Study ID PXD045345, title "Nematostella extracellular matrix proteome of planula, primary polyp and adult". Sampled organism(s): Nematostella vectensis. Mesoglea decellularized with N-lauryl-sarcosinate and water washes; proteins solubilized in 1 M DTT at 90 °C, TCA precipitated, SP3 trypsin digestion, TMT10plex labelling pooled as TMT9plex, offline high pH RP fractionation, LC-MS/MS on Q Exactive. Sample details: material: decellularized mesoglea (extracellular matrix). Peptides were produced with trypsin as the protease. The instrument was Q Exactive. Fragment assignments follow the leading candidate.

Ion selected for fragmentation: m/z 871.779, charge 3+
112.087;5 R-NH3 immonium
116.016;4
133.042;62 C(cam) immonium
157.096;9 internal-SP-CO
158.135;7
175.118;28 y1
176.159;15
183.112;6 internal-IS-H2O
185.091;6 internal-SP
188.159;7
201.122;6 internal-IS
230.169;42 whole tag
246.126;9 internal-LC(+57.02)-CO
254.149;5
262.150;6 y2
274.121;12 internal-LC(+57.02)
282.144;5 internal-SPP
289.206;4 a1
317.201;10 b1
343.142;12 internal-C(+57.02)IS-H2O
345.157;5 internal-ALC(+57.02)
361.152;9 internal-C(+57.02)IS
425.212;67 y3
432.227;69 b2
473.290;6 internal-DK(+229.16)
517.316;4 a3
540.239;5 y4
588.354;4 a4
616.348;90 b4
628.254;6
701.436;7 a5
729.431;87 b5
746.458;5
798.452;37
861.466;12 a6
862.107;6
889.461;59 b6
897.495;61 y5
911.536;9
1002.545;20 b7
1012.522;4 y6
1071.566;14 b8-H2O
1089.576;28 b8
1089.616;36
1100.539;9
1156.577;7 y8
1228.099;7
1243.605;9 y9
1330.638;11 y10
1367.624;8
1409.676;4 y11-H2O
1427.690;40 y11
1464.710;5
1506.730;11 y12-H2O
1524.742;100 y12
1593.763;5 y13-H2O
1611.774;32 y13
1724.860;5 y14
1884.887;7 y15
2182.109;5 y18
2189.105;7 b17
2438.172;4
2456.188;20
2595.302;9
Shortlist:
  (+229.16)-SDIALC(+57.02)ISPPSSGSDK(+229.16)DYSR [99%]
Modifications: a TMT 6/10/11-plex tag on the N-terminus, carbamidomethylation on C6 and a TMT 6/10/11-plex tag on K16
Calculated monoisotopic mass: 2612.3158 Da
Intensity explained: 84%
Bonds covered: 17 of 19
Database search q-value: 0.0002
Species: Nematostella vectensis
Precursor neutral mass: 2612.315 Da
Order taken from the database: I3-A4, G13-S14